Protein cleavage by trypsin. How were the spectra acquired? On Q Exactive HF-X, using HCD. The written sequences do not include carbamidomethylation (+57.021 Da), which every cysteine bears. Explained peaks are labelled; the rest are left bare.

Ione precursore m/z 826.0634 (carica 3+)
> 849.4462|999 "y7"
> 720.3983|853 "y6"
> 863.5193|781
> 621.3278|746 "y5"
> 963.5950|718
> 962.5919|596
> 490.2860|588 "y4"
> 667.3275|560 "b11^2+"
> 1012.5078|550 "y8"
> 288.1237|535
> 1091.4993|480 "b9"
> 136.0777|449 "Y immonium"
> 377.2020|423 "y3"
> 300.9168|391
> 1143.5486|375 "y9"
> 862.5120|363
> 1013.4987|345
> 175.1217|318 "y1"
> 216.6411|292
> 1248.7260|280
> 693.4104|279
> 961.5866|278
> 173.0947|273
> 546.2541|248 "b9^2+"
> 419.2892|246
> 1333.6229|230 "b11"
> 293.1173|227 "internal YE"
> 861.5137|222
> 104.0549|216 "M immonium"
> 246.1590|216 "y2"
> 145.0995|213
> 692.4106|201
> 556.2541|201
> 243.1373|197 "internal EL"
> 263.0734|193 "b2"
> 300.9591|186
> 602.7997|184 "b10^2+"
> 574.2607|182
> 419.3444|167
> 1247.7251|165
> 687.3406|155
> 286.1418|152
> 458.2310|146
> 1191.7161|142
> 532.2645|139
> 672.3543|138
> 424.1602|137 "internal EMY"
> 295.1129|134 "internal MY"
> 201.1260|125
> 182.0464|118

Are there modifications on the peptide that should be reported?
Yep: oxidation on M2.

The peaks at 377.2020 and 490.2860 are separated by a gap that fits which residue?
The separation is 113.0840, consistent with leucine or isoleucine (L/I) at residue mass 113.0841.

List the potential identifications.
* DM(ox)ELDKETLLEMYEVMLMAR [confident, 99%]

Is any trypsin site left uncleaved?
The peptide has 1, after K6.